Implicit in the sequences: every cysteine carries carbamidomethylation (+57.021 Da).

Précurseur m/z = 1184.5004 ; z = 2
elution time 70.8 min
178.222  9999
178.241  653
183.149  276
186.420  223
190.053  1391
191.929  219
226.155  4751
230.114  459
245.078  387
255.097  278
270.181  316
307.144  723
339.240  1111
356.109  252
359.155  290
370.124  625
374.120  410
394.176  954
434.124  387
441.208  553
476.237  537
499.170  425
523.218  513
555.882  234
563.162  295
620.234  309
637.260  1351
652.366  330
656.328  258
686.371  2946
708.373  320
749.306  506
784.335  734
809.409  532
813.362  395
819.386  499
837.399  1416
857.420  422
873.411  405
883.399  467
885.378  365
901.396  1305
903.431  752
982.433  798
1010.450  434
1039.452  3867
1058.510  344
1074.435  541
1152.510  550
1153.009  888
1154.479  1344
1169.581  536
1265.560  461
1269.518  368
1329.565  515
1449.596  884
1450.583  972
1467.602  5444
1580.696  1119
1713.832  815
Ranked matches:
1. (ac)-M(ox)EDEPKLPTDDGPTFNESCK - 0.99
Modified residues: acetylation on the N-terminus and oxidation on M1 | Formula: C98H150N24O40S2 | Theoretical neutral mass: 2366.9883 Da | Mass error: -0.8 ppm | Intensity explained: 62% | Bond coverage: 15 of 19 | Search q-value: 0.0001 | From protein: Ubinuclein-2 (UBN2, F4I700) | Protein positions: 1-20 | Observed mass: 2366.986 Da | Residues whose order the peaks leave open: E2-D3, P5-K6, P8-T9, C19-K20
Interpreted peaks:
190.053	b1
226.155	internal-PK
245.078	internal-ED
255.097	b2-CH4SO
307.144	y2
339.240	internal-PKL
356.109	internal-EDE-H2O
370.124	b3-CH4SO
374.120	internal-EDE
394.176	y3
434.124	b3
499.170	b4-CH4SO
523.218	y4
563.162	b4
620.234	y5-NH3
637.260	y5
652.366	internal-PKLPTD
784.335	y6
837.399	b7-CH4SO
883.399	b7-H2O
885.378	y7
901.396	b7
903.431	y16++
982.433	y8
1039.452	y9
1152.510	prec-CH4SO++
1153.009	prec-CH4SO++ M+1
1154.479	y10
1265.560	b11-CH4SO
1269.518	y11
1329.565	b11
1449.596	y13-H2O
1450.583	y13-NH3
1467.602	y13
1580.696	y14

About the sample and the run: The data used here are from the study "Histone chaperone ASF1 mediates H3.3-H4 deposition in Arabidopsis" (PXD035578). Biological source: Arabidopsis thaliana. The sample was digested using trypsin. Spectra were acquired by HCD fragmentation.